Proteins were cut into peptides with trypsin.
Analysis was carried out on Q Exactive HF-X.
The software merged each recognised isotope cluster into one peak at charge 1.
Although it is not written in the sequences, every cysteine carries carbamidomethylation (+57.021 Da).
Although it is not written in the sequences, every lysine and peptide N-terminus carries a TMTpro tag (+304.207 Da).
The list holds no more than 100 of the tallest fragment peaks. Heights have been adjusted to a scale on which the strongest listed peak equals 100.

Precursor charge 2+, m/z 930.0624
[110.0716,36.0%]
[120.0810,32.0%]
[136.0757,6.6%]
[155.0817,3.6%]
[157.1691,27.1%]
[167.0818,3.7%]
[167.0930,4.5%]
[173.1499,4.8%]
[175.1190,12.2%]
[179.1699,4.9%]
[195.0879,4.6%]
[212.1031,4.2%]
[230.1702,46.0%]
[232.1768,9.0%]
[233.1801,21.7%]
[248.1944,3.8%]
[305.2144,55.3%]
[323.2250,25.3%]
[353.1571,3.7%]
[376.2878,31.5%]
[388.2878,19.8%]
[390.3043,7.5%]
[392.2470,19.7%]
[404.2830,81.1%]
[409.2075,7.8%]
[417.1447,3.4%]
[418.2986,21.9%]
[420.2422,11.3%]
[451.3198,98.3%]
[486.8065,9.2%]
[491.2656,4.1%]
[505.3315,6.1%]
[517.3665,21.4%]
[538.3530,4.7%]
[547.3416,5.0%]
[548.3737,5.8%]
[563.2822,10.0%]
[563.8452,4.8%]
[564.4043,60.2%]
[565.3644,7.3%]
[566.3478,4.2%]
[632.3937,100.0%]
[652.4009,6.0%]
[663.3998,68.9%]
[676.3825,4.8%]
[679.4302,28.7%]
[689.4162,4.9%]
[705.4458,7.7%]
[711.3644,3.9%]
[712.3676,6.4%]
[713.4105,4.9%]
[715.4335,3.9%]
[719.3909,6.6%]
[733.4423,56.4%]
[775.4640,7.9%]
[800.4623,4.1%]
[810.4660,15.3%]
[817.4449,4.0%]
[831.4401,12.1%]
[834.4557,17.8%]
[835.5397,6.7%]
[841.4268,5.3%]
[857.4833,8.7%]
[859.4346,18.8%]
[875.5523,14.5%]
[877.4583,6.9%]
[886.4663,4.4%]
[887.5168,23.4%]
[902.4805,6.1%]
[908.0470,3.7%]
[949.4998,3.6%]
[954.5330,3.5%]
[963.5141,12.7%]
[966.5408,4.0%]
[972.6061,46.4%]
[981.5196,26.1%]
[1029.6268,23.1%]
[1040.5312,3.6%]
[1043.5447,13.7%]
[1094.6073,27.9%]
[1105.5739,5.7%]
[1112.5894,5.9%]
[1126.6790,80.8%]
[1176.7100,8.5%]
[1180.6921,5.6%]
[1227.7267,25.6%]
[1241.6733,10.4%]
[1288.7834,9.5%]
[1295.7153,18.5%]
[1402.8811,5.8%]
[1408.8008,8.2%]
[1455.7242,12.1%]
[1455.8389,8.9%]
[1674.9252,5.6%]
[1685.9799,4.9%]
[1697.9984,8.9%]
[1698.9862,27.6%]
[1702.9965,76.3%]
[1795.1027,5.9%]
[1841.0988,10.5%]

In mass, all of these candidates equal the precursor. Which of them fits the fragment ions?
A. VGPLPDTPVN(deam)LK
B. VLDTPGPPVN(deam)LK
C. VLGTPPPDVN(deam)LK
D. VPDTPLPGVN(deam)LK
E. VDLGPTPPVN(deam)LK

B: VLDTPGPPVN(deam)LK.

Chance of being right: 0.99
Annotation: int. PG at 155.0817, cleaved tag at 305.2144, a1 at 376.2878, b1 at 404.2830, int. PPVN(deam) at 409.2075, y1 at 451.3198, y6^2 at 486.8065, b2 at 517.3665, int. PGPPVN(deam) at 563.2822, y8^2 at 563.8452, y2 at 564.4043, b3 at 632.3937, y3 at 679.4302, a4 at 705.4458, b4-H2O at 715.4335, b4 at 733.4423, y5 at 875.5523, b6 at 887.5168, y6 at 972.6061, y7 at 1029.6268, y8 at 1126.6790, b9 at 1180.6921, y9 at 1227.7267, b10 at 1295.7153, b11 at 1408.8008, y11 at 1455.8389